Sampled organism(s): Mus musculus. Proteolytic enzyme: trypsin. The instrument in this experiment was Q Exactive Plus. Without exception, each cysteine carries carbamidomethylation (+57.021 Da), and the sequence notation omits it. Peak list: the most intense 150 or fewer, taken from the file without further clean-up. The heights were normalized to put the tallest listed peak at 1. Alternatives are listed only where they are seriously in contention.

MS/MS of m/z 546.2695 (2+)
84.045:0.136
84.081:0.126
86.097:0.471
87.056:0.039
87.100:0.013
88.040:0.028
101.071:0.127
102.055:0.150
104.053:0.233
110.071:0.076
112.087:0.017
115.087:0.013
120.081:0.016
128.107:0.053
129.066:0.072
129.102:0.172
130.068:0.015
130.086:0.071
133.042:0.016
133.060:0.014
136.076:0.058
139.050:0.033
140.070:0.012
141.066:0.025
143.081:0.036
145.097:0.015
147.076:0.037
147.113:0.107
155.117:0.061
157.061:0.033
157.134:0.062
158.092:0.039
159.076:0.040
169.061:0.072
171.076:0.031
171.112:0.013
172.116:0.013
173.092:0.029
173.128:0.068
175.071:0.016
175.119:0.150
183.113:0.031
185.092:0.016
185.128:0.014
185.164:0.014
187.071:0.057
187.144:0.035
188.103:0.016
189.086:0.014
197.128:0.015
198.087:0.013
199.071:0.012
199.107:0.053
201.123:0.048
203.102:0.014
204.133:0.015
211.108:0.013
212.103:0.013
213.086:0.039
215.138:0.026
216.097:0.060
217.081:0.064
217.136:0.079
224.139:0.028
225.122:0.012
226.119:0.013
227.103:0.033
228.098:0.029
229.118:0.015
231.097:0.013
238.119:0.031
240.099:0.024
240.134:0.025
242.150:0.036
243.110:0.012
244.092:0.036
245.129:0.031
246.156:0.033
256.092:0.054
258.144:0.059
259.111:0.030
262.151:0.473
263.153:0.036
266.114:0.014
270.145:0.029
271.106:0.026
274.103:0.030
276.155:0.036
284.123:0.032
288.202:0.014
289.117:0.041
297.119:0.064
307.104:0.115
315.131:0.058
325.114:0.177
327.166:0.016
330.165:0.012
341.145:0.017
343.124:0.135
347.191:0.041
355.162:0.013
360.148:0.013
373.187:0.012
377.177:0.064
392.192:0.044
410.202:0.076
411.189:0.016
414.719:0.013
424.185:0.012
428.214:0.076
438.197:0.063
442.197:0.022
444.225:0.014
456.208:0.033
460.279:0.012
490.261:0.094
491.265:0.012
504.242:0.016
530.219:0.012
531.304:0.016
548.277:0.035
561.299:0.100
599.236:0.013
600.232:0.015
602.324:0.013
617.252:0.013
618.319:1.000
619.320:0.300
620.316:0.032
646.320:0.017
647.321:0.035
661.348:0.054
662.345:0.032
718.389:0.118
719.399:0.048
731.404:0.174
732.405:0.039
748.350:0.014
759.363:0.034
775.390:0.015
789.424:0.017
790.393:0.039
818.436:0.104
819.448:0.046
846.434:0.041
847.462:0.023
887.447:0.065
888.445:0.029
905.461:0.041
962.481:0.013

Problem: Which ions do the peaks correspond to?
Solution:
ion	m/z
y6	618.32
y2	262.15
imm L/I	86.10
y6 isotope	619.32
y7	731.40
y1	175.12
a1	102.06
imm E-H2O	84.05
b4-H2O	343.12
GA-CO internal	101.07
y8	818.44
y5	561.30
y4	490.26
GA internal	129.07
b2-H2O	169.06
SI-CO internal	173.13
y3	377.18
AI-CO internal	157.13
SIG internal	258.14
b2	187.07
b3-H2O	256.09
SI internal	201.12
y9	905.46
a2	159.08
y7 isotope	732.41
y1-NH3	158.09
SS-CO internal	147.08
y2 isotope	263.15
IGA internal	242.15
b5-H2O	456.21
SS-H2O internal	157.06
SI-H2O internal	183.11
b3	274.10
imm D	88.04
SIG-H2O internal	240.13
imm R-NH3	112.09
SS internal	175.07
GA internal isotope	130.07
ID internal	229.12
AI internal	185.13
y10	962.48
IG internal	171.11
y3-NH3	360.15
imm L/I isotope	87.10
y4 isotope	491.27

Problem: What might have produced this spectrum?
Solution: EGSSIGAIDSR, almost certain

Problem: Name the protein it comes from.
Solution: Citrate synthase, mitochondrial (Cs, Q9CZU6), residues 223 to 233.